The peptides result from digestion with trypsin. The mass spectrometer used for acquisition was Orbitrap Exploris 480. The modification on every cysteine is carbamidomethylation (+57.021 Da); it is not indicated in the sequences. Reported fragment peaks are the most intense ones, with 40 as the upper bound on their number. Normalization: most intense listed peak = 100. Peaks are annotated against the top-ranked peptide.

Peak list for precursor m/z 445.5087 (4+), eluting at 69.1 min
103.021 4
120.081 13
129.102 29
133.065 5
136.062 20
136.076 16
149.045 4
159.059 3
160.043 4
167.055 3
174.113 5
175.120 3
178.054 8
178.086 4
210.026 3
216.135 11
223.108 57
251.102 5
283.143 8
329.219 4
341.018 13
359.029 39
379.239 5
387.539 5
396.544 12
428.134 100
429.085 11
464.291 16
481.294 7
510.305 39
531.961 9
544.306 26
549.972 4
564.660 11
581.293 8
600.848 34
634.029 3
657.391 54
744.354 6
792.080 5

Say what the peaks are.
m/z 175.120: y1
m/z 379.239: y6++
m/z 464.291: y8++
m/z 544.306: y9++
m/z 600.848: y10++
m/z 657.391: y11++
m/z 481.294: y12+++
m/z 510.305: y13+++
m/z 564.660: y14+++
m/z 251.102: b2
m/z 223.108: a2
m/z 216.135: int SK
m/z 329.219: int SKL
m/z 136.076: imm(Y)

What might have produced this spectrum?
SYSKLLCGLLAERLR (0.99)

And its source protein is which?
Macrophage migration inhibitory factor (MIF, P14174), residues 75 to 89.

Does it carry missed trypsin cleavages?
The peptide has 2, after K4 and R13.

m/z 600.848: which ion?
m/z 600.848, ion y10++, the last 10 residues (LCGLLAERLR), charge 2+.

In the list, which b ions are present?
b2.